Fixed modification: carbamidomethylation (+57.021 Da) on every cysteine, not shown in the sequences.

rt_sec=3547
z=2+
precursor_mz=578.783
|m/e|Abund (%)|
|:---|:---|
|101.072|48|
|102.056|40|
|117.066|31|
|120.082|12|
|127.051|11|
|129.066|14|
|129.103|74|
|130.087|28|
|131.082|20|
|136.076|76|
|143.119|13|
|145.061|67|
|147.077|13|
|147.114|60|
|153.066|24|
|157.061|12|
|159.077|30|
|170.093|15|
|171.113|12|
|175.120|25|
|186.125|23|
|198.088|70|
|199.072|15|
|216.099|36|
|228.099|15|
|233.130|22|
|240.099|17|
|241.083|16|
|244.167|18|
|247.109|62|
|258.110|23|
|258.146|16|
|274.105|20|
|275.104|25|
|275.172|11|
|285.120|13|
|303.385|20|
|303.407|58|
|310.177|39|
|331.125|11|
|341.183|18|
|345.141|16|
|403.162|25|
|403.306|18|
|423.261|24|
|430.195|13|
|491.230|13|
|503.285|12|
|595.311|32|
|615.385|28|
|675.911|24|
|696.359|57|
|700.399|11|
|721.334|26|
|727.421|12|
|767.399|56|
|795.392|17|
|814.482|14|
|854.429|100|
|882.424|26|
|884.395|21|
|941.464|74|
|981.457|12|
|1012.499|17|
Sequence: GSASSATGDLYK [99%]
Chemical formula: C48H77N13O20
Matched intensity: 52%
Cleavages seen: 9 of 11
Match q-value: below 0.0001
Protein: Protein lethal(3)malignant blood neoplasm 1 (l(3)mbn, P52302)
Protein positions: 565-576
Precursor neutral mass: 1155.551 Da
Residues the ladder does not order: G1-S2, G8-D9
Fragment assignments: 117.066: a2 | 127.051: b2-H2O | 129.103: y1-H2O | 130.087: y1-NH3 | 131.082: SA-CO internal | 136.076: immonium Y | 145.061: b2 | 147.114: y1 | 159.077: SA internal | 198.088: b3-H2O | 216.099: b3 | 274.105: TGD internal | 285.120: b4-H2O | 310.177: y2 | 345.141: ATGD internal | 423.261: y3 | 595.311: y5 | 696.359: y6 | 767.399: y7 | 854.429: y8 | 941.464: y9 | 1012.499: y10

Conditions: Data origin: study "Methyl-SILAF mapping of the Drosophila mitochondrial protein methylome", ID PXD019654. Material from Drosophila melanogaster was analysed. Enzymatic digestion was performed using trypsin. Fragmented using HCD.